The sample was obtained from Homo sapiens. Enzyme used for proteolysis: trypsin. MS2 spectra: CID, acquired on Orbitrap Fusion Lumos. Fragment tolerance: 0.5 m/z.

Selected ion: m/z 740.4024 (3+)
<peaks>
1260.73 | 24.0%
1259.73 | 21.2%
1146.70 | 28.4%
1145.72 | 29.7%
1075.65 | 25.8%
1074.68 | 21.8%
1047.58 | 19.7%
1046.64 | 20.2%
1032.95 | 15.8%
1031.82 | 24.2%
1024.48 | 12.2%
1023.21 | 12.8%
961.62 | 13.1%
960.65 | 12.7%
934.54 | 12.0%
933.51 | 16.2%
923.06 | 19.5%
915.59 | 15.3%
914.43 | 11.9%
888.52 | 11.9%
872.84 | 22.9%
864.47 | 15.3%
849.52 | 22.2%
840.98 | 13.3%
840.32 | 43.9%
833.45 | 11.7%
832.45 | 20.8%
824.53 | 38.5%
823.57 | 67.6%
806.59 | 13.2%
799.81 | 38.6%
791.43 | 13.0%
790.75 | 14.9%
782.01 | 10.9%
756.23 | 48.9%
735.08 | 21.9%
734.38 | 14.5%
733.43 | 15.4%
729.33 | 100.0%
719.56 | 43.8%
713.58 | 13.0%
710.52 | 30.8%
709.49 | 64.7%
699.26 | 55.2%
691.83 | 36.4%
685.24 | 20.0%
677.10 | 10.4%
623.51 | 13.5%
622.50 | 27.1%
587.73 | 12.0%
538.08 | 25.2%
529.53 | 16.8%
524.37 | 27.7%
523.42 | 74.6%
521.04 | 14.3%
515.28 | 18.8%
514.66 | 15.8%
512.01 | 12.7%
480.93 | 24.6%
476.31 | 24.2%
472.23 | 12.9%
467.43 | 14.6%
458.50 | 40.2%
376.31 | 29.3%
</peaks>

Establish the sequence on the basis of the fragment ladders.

The neutral mass calculated from the precursor m/z 740.4024 and charge 3+ is 2218.185 Da.

y series, C-terminal end first, starting from the mass of water plus a proton (19.018):
y1 376.31: +357.29 = K(+229.16)
y2 523.42: +147.11 = F
y3 622.50: +99.08 = V
y4 709.49: +86.99 = S
y5 823.57: +114.08 = N
y6 960.65: +137.08 = H
y7 1074.68: +114.03 = N
Spacing between the final y ion and MH+: 1144.51 = a stretch that the mass alone does not identify

For the b series, read from the N-terminus and start from a proton (1.007):
b2 476.31: +475.30 = a gap that may be D + M, or F + V, or M(+15.99) + V, after taking off the terminal +229.16 (this step gives no order)
b? 733.43: +257.12 = a gap that may be A + W, or C(+57.02) + P, or E + Q, or R + T (this step gives no order)
b? 832.45: +99.02 = V
b? 933.51: +101.06 = T
b? 1046.64: +113.13 = L/I
b? 1145.72: +99.08 = V
b? 1259.73: +114.01 = N

Reading, N- to C-terminus: <gap 475.30><gap 257.12>VTLVNHNSVFK[TMT6plex] (unresolved stretches are given as masses). Mass does not tell L from I, so L stands for either.

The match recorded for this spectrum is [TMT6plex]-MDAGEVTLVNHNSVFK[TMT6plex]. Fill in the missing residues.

475.30: [TMT6plex]-MD, 475.230 by calculation
257.12: AGE, 257.101 by calculation
The peptide's calculated mass is 2218.182 Da.

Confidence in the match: 99%
Peak assignments: {"y1": 376.31, "b2": 476.31, "y6²⁺": 480.93, "y2": 523.42, "y2 iso1": 524.37, "y7²⁺": 538.08, "y8²⁺": 587.73, "y3": 622.50, "y3 iso1": 623.51, "b11²⁺": 699.26, "y4": 709.49, "y4 iso1": 710.52, "b5": 733.43, "b12²⁺": 756.23, "b13²⁺": 799.81, "y5": 823.57, "y5 iso1": 824.53, "b6": 832.45, "b6 iso1": 833.45, "y14²⁺": 872.84, "b7": 933.51, "b7 iso1": 934.54, "y6": 960.65, "b8": 1046.64, "y7": 1074.68, "b9": 1145.72, "b10": 1259.73}